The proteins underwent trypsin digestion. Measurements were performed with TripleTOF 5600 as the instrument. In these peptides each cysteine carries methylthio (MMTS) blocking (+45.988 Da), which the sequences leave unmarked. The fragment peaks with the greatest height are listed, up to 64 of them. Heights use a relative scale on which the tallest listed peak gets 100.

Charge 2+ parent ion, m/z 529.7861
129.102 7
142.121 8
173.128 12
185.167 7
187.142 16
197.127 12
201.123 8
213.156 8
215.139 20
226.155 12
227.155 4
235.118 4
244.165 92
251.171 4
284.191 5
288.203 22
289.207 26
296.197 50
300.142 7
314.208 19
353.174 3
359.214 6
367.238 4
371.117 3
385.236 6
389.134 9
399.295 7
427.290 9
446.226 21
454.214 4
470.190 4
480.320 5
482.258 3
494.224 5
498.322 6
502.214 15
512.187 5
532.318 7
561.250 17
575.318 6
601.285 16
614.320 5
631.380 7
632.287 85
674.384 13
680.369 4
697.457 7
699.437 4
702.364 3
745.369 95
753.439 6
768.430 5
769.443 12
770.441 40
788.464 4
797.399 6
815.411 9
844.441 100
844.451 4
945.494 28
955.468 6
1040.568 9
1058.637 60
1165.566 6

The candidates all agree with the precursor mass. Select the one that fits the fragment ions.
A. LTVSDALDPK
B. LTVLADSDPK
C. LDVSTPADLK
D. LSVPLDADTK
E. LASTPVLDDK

Chosen: B (LTVLADSDPK).

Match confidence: 99%
What each peak is:
129.102,y_1-H2O
173.128,int. TV-CO
187.142,a_2
197.127,b_2-H2O
201.123,int. TV
215.139,b_2
226.155,y_2-H2O
244.165,y_2
296.197,b_3-H2O
314.208,b_3
399.295,a_4
427.290,b_4
446.226,y_4
480.320,b_5-H2O
498.322,b_5
561.250,y_5
632.287,y_6
745.369,y_7
797.399,b_8-H2O
815.411,b_8
844.441,y_8
945.494,y_9